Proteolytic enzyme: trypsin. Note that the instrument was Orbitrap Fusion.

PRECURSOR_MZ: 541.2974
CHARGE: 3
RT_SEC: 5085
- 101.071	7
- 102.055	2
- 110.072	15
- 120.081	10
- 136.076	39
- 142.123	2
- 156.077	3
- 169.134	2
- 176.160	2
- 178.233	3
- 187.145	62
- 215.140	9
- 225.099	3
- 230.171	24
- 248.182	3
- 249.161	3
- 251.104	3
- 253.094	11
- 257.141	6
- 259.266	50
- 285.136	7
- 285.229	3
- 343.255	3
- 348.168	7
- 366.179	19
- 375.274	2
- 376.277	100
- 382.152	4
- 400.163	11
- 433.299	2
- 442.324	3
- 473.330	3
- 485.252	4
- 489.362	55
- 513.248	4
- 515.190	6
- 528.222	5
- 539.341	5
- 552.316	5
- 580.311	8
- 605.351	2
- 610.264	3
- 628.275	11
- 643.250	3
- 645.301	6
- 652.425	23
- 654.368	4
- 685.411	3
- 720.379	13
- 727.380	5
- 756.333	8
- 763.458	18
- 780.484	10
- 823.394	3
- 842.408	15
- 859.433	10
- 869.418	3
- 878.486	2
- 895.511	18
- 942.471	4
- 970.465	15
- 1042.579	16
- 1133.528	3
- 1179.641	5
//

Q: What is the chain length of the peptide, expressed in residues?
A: 11 residues in total.

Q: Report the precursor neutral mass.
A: 1620.870 Da = 3 × (m/z − 1.00728).

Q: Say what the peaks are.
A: 376.277: y1 | 489.362: y2 | 652.425: y3 | 780.484: y4 | 895.511: y5 | 1042.579: y6 | 1179.641: y7 | 215.140: b2 | 580.311: b5 | 727.380: b6 | 842.408: b7 | 970.465: b8 | 1133.528: b9 | 763.458: y4-NH3 | 878.486: y5-NH3 | 187.145: a2 | 552.316: a5 | 942.471: a8 | 225.099: int(DH-CO) | 253.094: int(DH) | 257.141: int(HF-CO) | 285.136: int(HF) | 366.179: int(LDH) | 400.163: int(DHF) | 513.248: int(LDHF) | 515.190: int(DHFD) | 528.222: int(HFDQ) | 101.071: immonium Q | 110.072: immonium H | 120.081: immonium F | 136.076: immonium Y | 230.171: whole tag

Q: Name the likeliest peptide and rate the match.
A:
1. TLLDHFDQYIK(tmt) (99%)

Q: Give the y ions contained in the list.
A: y1, y2, y3, y4, y5, y6 and y7.

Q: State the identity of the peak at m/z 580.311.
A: m/z 580.311: b5, the first 5 residues (TLLDH), charge 1+.

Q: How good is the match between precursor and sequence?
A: The deviation from the calculated m/z of 541.2978 is -0.7 ppm.

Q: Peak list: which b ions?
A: b2, b5, b6, b7, b8 and b9.